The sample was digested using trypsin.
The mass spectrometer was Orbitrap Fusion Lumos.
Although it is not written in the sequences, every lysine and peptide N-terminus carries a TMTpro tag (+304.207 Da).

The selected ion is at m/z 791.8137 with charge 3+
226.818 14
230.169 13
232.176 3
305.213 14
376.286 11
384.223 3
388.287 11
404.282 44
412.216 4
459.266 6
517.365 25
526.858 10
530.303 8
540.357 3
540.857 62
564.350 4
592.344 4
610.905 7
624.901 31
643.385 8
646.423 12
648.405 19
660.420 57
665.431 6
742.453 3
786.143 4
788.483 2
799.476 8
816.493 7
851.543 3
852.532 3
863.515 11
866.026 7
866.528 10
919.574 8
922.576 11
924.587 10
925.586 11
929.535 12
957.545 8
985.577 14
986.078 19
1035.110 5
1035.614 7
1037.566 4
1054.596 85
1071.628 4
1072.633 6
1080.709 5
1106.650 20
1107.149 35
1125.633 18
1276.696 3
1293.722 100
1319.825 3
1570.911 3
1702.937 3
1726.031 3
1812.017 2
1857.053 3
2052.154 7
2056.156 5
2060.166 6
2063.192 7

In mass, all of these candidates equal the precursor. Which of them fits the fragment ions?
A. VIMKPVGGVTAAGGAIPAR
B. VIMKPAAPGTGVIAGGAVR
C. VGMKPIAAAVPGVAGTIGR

B; VIMKPAAPGTGVIAGGAVR.

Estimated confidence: almost certain
Peak annotations: {"cleaved tag": 305.213, "a1": 376.286, "b1": 404.282, "internal-PGTGV": 412.216, "y5": 459.266, "b2": 517.365, "y6": 530.303, "b4^2": 540.857, "internal-MK": 564.350, "b6^2": 624.901, "y7": 643.385, "b3": 648.405, "b7^2": 660.420, "y8": 742.453, "p-NH3^3": 786.143, "y9": 799.476, "b11^2": 816.493, "y16^2": 863.515, "b12^2": 866.026, "b12^2 isotope": 866.528, "y11": 957.545, "y18^2": 985.577, "y18^2 isotope": 986.078, "y12-NH3": 1037.566, "y12": 1054.596, "b4": 1080.709, "y13": 1125.633, "y15-NH3": 1276.696, "y15": 1293.722, "b7": 1319.825, "y16": 1726.031, "y17": 1857.053}